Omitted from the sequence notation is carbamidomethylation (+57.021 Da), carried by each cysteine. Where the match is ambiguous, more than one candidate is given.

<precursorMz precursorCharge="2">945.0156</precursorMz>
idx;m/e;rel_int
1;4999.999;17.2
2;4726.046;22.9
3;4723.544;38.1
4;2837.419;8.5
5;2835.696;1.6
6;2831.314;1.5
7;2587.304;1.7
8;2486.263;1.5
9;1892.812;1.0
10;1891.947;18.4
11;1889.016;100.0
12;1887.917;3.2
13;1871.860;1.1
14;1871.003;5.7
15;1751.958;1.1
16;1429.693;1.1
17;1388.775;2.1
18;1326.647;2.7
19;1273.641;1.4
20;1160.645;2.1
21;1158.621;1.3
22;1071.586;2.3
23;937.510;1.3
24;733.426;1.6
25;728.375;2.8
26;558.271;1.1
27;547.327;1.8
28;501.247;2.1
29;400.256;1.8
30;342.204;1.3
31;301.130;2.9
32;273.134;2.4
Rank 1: HYTVGGLTDVLSVFGPVK
P(correct): 90%
Modified residues: none
Chemical formula: C88H137N21O25
Monoisotopic mass: 1888.0094 Da
Precursor neutral mass: 1888.017 Da
Fragment annotation:
400.256  y4
547.327  y5
733.426  y7
1388.775  y14
1751.958  y17
301.130  b2
501.247  b4
558.271  b5
728.375  b7
273.134  a2
1889.016  p

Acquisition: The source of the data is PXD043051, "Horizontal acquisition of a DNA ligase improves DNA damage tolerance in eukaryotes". Sample species: Adineta vaga. The sample was digested using trypsin. Spectrometer: timsTOF Pro.